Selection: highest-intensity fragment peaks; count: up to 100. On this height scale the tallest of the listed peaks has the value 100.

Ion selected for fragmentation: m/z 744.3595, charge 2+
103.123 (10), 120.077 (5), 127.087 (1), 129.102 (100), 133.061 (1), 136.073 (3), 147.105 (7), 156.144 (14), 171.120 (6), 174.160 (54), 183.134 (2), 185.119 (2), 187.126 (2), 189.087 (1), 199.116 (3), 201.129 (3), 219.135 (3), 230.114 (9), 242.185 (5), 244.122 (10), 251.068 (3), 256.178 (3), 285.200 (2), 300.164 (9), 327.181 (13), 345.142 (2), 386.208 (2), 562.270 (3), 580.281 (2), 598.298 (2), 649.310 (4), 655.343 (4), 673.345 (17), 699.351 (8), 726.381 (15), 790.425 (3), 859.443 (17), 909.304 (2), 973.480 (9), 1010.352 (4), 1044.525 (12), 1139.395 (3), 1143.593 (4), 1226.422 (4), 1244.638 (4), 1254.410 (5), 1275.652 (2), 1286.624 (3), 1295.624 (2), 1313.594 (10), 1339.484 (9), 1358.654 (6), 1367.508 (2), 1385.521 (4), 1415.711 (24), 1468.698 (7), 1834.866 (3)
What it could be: {"NETVANPISNSWR": 0.85}
Modified residues: none
Formula: C63H98N20O22
Explained intensity: 14%
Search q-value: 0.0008
Precursor neutral mass: 1486.704 Da
Order taken from the database: N1-E2, P7-I8, N10-W12
Labelled peaks: 562.270 -> y(4), 649.310 -> y(5) +S, 859.443 -> y(7) +PI, 973.480 -> y(8) +N, 1044.525 -> y(9) +A, 1143.593 -> y(10) +V, 1244.638 -> y(11) +T, 345.142 -> b(3) +NET, 1313.594 -> b(12), 1295.624 -> b(12)-H2O

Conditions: Protease: trypsin.